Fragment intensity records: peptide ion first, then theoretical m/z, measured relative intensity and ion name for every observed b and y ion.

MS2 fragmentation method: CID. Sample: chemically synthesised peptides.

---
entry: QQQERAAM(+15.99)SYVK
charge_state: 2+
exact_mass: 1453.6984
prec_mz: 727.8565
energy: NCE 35
peaks:
  246.181: 17  # y(2)
  409.245: 17  # y(3)
  471.247: 33  # y(8) 2+
  496.277: 50  # y(4)
  523.738: 50  # b(9) 2+
  599.798: 33  # y(10) 2+
  605.269: 50  # b(10) 2+
  643.312: 17  # y(5)
  654.804: 100  # b(11) 2+
  663.827: 33  # y(11) 2+
  812.401: 33  # b(7)
  941.487: 33  # y(8)
  959.436: 33  # b(8)
  1046.468: 17  # b(9)
  1209.532: 83  # b(10)
  1308.600: 83  # b(11)

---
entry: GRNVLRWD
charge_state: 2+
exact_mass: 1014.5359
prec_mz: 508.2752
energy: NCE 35
peaks:
  214.130: 7  # b(2)
  320.124: 8  # y(2)
  328.173: 5  # b(3)
  348.717: 100  # b(6) 2+
  401.714: 2  # y(6) 2+
  427.241: 22  # b(4)
  441.756: 30  # b(7) 2+
  476.225: 15  # y(3)
  479.764: 18  # y(7) 2+
  540.325: 18  # b(5)
  589.309: 19  # y(4)
  688.378: 12  # y(5)
  696.426: 4  # b(6)
  802.421: 24  # y(6)

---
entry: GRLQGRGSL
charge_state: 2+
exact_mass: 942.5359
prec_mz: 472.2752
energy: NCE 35
peaks:
  214.130: 38  # b(2)
  334.701: 88  # b(6) 2+
  363.212: 25  # b(7) 2+
  406.728: 50  # b(8) 2+
  432.257: 12  # y(4)
  455.272: 88  # b(4)
  489.278: 75  # y(5)
  512.294: 12  # b(5)
  617.337: 62  # y(6)
  730.421: 100  # y(7)

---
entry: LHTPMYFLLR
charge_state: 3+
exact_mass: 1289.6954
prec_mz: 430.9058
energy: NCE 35
peaks:
  175.119: 8  # y(1)
  201.147: 8  # y(3) 2+
  251.150: 4  # b(2)
  274.681: 71  # y(4) 2+
  288.203: 56  # y(2)
  290.649: 6  # b(5) 2+
  352.198: 2  # b(3)
  356.213: 52  # y(5) 2+
  372.181: 66  # b(6) 2+
  401.287: 89  # y(3)
  421.733: 36  # y(6) 2+
  445.715: 81  # b(7) 2+
  449.251: 5  # b(4)
  470.260: 2  # y(7) 2+
  502.257: 59  # b(8) 2+
  520.784: 10  # y(8) 2+
  548.355: 100  # y(4)
  558.799: 11  # b(9) 2+
  580.291: 46  # b(5)
  589.313: 12  # y(9) 2+
  711.419: 24  # y(5)
  743.354: 29  # b(6)
  890.423: 8  # b(7)

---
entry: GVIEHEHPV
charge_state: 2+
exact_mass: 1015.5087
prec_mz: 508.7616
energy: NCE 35
peaks:
  157.097: 2  # b(2)
  215.139: 68  # y(2)
  270.181: 8  # b(3)
  309.653: 7  # y(5) 2+
  352.198: 8  # y(3)
  374.175: 8  # y(6) 2+
  399.224: 5  # b(4)
  401.696: 7  # b(7) 2+
  430.717: 95  # y(7) 2+
  450.222: 17  # b(8) 2+
  480.251: 2  # y(8) 2+
  481.241: 22  # y(4)
  536.283: 17  # b(5)
  618.299: 34  # y(5)
  665.325: 11  # b(6)
  747.342: 31  # y(6)
  802.384: 100  # b(7)
  860.426: 16  # y(7)

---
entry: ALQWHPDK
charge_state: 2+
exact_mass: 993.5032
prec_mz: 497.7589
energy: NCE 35
peaks:
  147.113: 4  # y(1)
  185.128: 25  # b(2)
  262.140: 6  # y(2)
  313.187: 19  # b(3)
  341.669: 10  # y(5) 2+
  359.193: 88  # y(3)
  367.193: 7  # b(6) 2+
  405.698: 55  # y(6) 2+
  424.706: 3  # b(7) 2+
  462.240: 26  # y(7) 2+
  636.325: 65  # b(5)
  682.331: 100  # y(5)
  733.378: 4  # b(6)
  810.389: 78  # y(6)
  848.405: 17  # b(7)

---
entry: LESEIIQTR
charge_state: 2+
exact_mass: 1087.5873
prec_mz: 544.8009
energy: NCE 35
peaks:
  175.119: 2  # y(1)
  243.134: 34  # b(2)
  276.167: 12  # y(2)
  330.166: 7  # b(3)
  404.225: 28  # y(3)
  423.738: 7  # y(7) 2+
  459.209: 11  # b(4)
  488.259: 2  # y(8) 2+
  517.309: 52  # y(4)
  572.293: 19  # b(5)
  630.393: 25  # y(5)
  685.377: 13  # b(6)
  759.436: 10  # y(6)
  813.435: 7  # b(7)
  846.468: 100  # y(7)
  914.483: 2  # b(8)
  975.511: 3  # y(8)

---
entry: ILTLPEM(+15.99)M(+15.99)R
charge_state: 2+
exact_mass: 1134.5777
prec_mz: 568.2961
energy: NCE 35
peaks:
  227.175: 8  # b(2)
  328.223: 17  # b(3)
  348.146: 20  # y(5) 2+
  404.688: 6  # y(6) 2+
  441.307: 15  # b(4)
  455.212: 45  # y(7) 2+
  469.190: 1  # y(3)
  511.754: 5  # y(8) 2+
  598.232: 2  # y(4)
  695.285: 100  # y(5)
  808.369: 15  # y(6)
  909.417: 28  # y(7)

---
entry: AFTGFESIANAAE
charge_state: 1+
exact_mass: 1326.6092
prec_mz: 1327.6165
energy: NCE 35
peaks:
  524.250: 2  # b(5)
  588.299: 1  # y(6)
  653.293: 8  # b(6)
  675.331: 3  # y(7)
  740.325: 3  # b(7)
  804.373: 3  # y(8)
  853.409: 15  # b(8)
  924.446: 14  # b(9)
  951.442: 2  # y(9)
  1008.463: 4  # y(10)
  1038.489: 25  # b(10)
  1109.511: 100  # y(11)
  1180.563: 74  # b(12)
  1256.579: 1  # y(12)

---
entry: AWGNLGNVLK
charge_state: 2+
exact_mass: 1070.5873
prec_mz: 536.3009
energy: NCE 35
peaks:
  258.124: 29  # b(2)
  260.197: 6  # y(2)
  315.145: 2  # b(3)
  359.265: 3  # y(3)
  407.743: 1  # y(8) 2+
  429.188: 5  # b(4)
  473.308: 3  # y(4)
  500.782: 16  # y(9) 2+
  530.330: 26  # y(5)
  542.272: 4  # b(5)
  599.294: 1  # b(6)
  643.414: 10  # y(6)
  757.457: 8  # y(7)
  812.405: 2  # b(8)
  814.478: 100  # y(8)
  925.489: 5  # b(9)

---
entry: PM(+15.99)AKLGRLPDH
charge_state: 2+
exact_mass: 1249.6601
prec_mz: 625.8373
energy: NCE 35
peaks:
  245.095: 8  # b(2)
  316.133: 5  # b(3)
  368.156: 10  # y(3)
  442.263: 5  # b(8) 2+
  444.228: 5  # b(4)
  481.241: 5  # y(4)
  503.793: 5  # y(9) 2+
  548.303: 100  # b(10) 2+
  557.312: 95  # b(5)
  577.311: 10  # y(10) 2+
  694.363: 22  # y(6)
  770.434: 5  # b(7)
  807.447: 20  # y(7)
  883.518: 18  # b(8)
  935.542: 5  # y(8)
  1006.579: 12  # y(9)
  1095.598: 52  # b(10)